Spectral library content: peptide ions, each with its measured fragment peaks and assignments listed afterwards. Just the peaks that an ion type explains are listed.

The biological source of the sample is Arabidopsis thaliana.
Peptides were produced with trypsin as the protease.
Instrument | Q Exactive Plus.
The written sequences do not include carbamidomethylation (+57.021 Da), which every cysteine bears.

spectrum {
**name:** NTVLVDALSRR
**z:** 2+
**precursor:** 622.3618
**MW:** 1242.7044
peak_mz | rel_int | assignment
---: | ---: | ---:
86.097 | 100 | immonium L/I
175.119 | 64 | y1
216.097 | 43 | b2
297.155 | 31 | b3-18
301.690 | 39 | y5^2
315.166 | 43 | b3
428.251 | 24 | b4
514.811 | 21 | y9^2
602.372 | 42 | y5
613.847 | 58 | precursor-17^2
700.375 | 21 | y6-17
912.530 | 22 | y8-17
}
P(correct): 0.99

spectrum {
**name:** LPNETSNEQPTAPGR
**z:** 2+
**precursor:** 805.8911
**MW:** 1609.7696
peak_mz | rel_int | assignment
---: | ---: | ---:
183.150 | 24 | a2
211.145 | 22 | b2
212.103 | 13 | int PN
329.193 | 91 | y3
341.145 | 32 | int PNE
400.227 | 20 | y4
454.229 | 13 | b4
555.281 | 10 | b5
598.332 | 100 | y6
726.390 | 26 | y7
749.351 | 48 | y14^2
797.377 | 22 | precursor-17^2
855.430 | 16 | y8
969.468 | 18 | y9
1013.458 | 12 | b9
1056.508 | 56 | y10
1157.549 | 47 | y11
1286.593 | 24 | y12
1400.637 | 32 | y13
}
P(correct): 0.99

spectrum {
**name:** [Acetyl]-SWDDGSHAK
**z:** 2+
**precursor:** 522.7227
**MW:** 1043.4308
peak_mz | rel_int | assignment
---: | ---: | ---:
84.081 | 24 | immonium K-17
102.055 | 17 | a1
110.071 | 49 | immonium H
129.102 | 34 | y1-18
130.087 | 11 | y1-17
147.113 | 30 | y1
159.092 | 100 | immonium W
218.150 | 12 | y2
298.118 | 8 | b2-18
449.688 | 27 | y8-17^2
499.266 | 17 | y5
614.287 | 26 | y6
729.315 | 56 | y7
}
P(correct): 0.99

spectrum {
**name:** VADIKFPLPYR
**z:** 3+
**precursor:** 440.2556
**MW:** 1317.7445
peak_mz | rel_int | assignment
---: | ---: | ---:
120.081 | 51 | immonium F
136.076 | 13 | immonium Y
143.118 | 49 | a2
158.092 | 11 | y1-17
171.113 | 32 | b2
175.119 | 50 | y1
242.185 | 10 | int IK
261.122 | 7 | int PY
286.139 | 12 | b3
338.182 | 9 | y2
418.207 | 18 | y3-17
435.235 | 99 | y3
504.281 | 9 | int DIKF
548.317 | 9 | y4
610.343 | 10 | y10^2
645.370 | 100 | y5
674.390 | 20 | b6
792.443 | 50 | y6
}
P(correct): 0.99